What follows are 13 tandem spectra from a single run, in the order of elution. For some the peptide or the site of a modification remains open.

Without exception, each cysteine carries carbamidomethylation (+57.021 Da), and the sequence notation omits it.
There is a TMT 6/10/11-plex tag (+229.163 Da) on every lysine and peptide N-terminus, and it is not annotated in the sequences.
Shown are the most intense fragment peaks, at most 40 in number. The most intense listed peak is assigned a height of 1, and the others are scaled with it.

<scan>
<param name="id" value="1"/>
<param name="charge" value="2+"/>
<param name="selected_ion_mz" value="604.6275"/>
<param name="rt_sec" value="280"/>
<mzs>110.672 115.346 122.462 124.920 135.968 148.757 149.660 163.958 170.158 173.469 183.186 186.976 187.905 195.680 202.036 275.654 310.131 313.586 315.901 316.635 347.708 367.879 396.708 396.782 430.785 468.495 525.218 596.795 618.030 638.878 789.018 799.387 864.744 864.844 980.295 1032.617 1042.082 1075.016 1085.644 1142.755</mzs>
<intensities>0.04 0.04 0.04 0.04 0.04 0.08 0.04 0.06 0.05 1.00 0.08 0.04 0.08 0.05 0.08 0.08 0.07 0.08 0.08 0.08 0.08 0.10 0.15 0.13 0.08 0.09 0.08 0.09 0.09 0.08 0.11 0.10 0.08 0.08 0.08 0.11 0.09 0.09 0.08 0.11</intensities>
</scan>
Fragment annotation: nothing assigned
Ranking: unknown

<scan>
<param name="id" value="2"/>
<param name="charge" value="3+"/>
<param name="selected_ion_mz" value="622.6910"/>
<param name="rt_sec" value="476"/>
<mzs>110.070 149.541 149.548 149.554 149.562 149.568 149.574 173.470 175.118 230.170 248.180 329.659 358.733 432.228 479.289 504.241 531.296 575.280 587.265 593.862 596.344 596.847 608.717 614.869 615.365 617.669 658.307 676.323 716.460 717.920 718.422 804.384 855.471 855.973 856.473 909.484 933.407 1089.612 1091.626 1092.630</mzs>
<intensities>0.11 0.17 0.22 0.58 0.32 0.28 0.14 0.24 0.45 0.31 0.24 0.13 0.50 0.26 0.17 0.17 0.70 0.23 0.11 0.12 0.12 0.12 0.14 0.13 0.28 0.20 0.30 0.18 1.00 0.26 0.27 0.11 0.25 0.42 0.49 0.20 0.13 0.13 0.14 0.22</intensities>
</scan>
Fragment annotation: 175.118 [y(1) +R], 909.484 [y(9)], 717.920 [y(12)²⁺ +APK], 432.228 [b(2) +SD], 479.289 [b(5)²⁺ +APK], 596.344 [b(7)²⁺ +PH], 110.070 [imm. H], 230.170 [tag ion], 596.847 [b(7)²⁺ isotope], 718.422 [y(12)²⁺ isotope]
Ranking:
* SDAPKPHVAASATR, tentative, 55%
* something else, tentative, 45%

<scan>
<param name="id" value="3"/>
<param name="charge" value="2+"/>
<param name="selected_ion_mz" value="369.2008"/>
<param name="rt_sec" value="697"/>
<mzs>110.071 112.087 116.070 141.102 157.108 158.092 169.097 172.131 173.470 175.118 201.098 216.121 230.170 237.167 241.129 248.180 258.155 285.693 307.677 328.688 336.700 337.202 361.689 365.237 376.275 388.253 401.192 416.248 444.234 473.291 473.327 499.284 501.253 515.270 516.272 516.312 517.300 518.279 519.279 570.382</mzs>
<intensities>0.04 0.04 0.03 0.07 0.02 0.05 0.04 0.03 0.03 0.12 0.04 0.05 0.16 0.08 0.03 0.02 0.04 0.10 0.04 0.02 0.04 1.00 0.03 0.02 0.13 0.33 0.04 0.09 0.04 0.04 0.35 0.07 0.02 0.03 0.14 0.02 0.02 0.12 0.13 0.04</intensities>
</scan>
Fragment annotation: nothing assigned
Ranking: not identified

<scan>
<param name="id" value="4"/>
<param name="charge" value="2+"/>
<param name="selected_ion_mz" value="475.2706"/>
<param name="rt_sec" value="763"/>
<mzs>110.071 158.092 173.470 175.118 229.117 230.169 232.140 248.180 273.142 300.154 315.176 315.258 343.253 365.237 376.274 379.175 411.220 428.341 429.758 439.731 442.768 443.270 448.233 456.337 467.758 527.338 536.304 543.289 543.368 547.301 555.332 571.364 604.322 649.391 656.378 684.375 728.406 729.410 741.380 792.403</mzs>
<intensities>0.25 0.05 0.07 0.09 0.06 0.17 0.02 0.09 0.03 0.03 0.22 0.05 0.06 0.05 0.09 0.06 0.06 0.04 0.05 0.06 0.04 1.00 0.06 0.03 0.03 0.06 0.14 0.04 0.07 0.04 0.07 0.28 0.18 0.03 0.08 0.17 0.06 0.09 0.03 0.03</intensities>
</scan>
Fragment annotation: nothing assigned
Ranking: none found

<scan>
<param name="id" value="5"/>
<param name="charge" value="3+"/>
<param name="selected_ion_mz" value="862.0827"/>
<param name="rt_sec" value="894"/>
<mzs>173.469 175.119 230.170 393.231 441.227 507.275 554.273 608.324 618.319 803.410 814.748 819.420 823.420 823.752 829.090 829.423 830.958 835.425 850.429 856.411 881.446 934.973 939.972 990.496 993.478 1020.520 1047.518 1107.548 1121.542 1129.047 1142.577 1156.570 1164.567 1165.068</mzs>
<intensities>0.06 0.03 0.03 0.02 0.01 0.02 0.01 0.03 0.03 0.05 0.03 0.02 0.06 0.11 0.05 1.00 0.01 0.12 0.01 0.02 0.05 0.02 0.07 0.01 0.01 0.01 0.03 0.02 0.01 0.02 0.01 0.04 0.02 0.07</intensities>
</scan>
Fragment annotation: nothing assigned
Ranking: unknown

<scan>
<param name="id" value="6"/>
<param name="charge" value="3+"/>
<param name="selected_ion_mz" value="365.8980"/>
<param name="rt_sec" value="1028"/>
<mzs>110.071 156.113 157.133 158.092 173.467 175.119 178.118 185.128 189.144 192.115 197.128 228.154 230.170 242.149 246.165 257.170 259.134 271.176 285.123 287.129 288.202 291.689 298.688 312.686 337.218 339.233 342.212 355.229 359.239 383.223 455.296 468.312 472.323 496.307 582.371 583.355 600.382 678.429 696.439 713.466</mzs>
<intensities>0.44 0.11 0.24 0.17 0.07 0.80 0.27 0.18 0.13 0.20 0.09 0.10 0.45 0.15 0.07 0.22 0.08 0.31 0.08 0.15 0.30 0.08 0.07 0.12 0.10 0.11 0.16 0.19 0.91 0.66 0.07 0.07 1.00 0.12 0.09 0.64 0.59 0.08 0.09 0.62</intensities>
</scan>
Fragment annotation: 175.119 [y(1) +R], 288.202 [y(2) +I], 359.239 [y(3) +A], 158.092 [y(1)-NH3], 271.176 [y(2)-NH3], 342.212 [y(3)-NH3], 110.071 [imm. H], 230.170 [tag ion]
Ranking:
* GSLLHAIR, fair, 70%
* something else, speculative, 30%

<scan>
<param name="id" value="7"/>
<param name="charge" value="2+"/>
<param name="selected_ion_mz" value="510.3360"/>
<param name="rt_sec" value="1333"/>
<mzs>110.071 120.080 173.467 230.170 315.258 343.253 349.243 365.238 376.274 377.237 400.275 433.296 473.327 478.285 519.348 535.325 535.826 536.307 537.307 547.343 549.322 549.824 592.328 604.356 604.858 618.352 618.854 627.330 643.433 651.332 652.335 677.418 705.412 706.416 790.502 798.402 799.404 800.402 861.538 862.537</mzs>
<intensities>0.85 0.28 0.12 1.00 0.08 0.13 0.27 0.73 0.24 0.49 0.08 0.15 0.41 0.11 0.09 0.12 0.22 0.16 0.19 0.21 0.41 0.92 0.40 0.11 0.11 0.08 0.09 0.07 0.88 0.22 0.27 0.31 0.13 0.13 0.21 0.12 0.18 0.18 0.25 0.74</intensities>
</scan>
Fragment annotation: nothing assigned
Ranking: unknown

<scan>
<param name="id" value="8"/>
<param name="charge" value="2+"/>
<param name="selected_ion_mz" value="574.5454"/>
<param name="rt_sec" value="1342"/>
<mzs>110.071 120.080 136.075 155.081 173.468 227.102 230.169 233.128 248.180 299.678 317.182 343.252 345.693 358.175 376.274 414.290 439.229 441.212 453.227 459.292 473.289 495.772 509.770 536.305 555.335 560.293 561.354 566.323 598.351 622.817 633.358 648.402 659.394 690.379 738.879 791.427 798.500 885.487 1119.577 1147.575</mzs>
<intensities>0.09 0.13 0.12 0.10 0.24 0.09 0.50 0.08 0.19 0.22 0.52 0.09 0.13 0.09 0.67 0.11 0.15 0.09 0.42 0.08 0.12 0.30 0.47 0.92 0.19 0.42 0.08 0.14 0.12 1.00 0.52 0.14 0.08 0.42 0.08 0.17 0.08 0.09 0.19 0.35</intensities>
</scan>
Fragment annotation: nothing assigned
Ranking: none found

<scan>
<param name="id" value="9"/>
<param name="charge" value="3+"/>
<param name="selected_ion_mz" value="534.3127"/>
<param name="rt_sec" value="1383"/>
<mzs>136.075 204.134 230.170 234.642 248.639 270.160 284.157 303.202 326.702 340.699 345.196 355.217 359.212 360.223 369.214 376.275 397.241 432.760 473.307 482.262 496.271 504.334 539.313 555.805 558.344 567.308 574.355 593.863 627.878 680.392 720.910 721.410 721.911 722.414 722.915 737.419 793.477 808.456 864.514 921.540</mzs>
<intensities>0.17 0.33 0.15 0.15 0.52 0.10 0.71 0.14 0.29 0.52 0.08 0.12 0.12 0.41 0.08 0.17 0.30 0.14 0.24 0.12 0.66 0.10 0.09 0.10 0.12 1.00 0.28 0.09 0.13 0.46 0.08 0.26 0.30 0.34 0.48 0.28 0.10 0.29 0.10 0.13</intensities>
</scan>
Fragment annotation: nothing assigned
Ranking: no confident match

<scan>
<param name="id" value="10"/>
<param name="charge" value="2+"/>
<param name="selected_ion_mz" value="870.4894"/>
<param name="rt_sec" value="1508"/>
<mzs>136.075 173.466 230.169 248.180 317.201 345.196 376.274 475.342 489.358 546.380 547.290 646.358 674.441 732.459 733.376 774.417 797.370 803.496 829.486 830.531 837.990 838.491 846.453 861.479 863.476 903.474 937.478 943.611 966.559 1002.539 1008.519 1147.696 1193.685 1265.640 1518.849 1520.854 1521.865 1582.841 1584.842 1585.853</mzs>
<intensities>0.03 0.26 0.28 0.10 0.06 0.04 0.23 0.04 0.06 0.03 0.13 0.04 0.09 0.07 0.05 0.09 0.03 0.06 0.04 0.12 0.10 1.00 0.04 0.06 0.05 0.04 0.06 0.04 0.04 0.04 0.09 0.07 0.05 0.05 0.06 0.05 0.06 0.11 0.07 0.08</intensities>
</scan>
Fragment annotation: 376.274 [y(1) +K], 475.342 [y(2) +V], 546.380 [y(3) +A], 732.459 [y(4) +W], 803.496 [y(5) +A], 966.559 [y(6) +Y], 1193.685 [y(8) +VQ], 547.290 [b(3) +TTD], 646.358 [b(4) +V], 774.417 [b(5) +Q], 937.478 [b(6) +Y], 1008.519 [b(7) +A], 1265.640 [b(9) +WA], 861.479 [parent-H2O²⁺], 136.075 [imm. Y], 230.169 [tag ion]
Ranking:
* TTDVQYAWAVK, firm, 99%
Theoretical neutral mass: 1738.9660 Da
Cleavages seen: 8 of 10

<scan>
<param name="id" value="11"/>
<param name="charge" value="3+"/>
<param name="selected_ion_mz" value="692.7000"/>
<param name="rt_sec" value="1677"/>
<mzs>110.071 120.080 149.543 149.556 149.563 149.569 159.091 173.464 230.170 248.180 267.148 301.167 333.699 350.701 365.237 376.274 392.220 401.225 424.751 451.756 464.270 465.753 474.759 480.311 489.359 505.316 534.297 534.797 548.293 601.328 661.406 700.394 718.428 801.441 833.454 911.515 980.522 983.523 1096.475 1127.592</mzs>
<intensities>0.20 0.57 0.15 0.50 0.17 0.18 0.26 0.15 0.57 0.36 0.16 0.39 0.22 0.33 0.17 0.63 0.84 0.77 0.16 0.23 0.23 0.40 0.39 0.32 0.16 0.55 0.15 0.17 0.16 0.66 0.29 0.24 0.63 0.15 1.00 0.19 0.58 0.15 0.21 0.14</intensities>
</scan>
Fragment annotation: nothing assigned
Ranking: no reliable match

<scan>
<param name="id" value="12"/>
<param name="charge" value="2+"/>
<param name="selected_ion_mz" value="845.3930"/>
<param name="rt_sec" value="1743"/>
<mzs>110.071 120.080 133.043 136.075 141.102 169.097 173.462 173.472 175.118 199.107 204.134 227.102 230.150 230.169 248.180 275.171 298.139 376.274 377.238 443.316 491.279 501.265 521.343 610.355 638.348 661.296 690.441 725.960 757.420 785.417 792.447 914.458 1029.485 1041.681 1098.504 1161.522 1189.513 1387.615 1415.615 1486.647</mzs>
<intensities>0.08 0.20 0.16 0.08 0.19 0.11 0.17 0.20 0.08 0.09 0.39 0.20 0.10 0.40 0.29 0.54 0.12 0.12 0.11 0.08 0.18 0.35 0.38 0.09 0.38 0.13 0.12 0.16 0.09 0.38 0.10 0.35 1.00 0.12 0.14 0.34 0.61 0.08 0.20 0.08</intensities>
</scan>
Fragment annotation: nothing assigned
Ranking: none found

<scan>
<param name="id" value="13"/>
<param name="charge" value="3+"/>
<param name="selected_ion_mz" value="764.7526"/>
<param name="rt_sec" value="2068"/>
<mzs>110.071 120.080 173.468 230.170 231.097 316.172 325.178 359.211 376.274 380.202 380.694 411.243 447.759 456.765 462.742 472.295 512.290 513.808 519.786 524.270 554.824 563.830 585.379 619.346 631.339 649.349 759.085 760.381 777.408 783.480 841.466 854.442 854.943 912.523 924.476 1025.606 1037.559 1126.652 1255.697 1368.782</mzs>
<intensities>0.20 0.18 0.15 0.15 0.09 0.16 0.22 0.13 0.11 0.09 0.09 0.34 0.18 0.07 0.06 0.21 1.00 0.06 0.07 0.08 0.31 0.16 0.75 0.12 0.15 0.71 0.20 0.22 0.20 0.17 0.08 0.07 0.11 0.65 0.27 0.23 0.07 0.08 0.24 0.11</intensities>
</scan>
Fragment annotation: nothing assigned
Ranking: none found

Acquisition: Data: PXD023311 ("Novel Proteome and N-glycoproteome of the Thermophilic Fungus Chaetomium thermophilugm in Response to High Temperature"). Sample origin: Thermochaetoides thermophila. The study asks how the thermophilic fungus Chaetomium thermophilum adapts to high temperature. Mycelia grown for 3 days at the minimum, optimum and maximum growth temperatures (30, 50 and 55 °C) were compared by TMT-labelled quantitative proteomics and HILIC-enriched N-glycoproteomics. Mycelium ground in liquid nitrogen, phenol extraction, trypsin digestion, TMT-10plex labelling, high-pH reversed-phase fractionation; HILIC glycopeptide enrichment with PNGase F deglycosylation; nanoLC-MS/MS data-dependent acquisition on Orbitrap. Recorded for this sample: strain: CGMCC 3.17990; material: mycelium; medium: CCM medium; time: 3 days growth; temperature: 30, 50 and 55 °C mixed in one TMT set; fraction: 11. For digestion, trypsin was used. MS/MS on Q Exactive Plus, fragmentation by HCD.